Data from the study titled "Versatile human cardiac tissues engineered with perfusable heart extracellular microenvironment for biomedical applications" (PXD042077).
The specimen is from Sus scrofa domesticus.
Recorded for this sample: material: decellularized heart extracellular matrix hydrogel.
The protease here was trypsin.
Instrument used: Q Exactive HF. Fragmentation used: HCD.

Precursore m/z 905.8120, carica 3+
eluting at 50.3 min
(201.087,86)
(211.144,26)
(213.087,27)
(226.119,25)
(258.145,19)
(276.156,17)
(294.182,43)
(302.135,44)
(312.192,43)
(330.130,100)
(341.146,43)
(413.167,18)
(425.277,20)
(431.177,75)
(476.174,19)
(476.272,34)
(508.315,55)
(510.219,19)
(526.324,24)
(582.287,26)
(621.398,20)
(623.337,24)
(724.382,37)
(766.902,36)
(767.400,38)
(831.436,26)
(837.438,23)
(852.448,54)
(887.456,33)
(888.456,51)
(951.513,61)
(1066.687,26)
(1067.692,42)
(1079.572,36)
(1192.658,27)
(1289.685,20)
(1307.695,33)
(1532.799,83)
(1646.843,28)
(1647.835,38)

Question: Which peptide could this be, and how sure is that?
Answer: [Acetyl]-SAETPITLTINPQDLQVQTFTVEK
Est. probability: 0.99

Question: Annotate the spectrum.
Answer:
- 276.156: y2
- 476.272: y4
- 623.337: y5
- 724.382: y6
- 852.448: y7
- 951.513: y8
- 1079.572: y9
- 1192.658: y10
- 1307.695: y11
- 1532.799: y13
- 766.902: y13²⁺
- 1646.843: y14
- 201.087: b2
- 330.130: b3
- 431.177: b4
- 258.145: y2-H2O
- 1289.685: y11-H2O
- 413.167: b4-H2O
- 510.219: b5-H2O
- 837.438: b8-H2O
- 302.135: a3
- 211.144: int(PI)
- 226.119: int(PQ)
- 294.182: int(TPI-H2O)
- 312.192: int(TPI)
- 341.146: int(PQD)
- 425.277: int(PITL)
- 526.324: int(PITLT)
- 582.287: int(PQDLQ)
- 767.400: y13²⁺ M+1
- 1647.835: y14 M+1

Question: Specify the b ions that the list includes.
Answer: b2, b3 and b4.

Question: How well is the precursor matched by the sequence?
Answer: m/z calculated: 905.8078. Resulting error: +4.7 ppm.

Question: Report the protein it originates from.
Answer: Catenin alpha-3 isoform X2 (A0A480P2K9), residues 13 to 36 (shared; other genes: 9).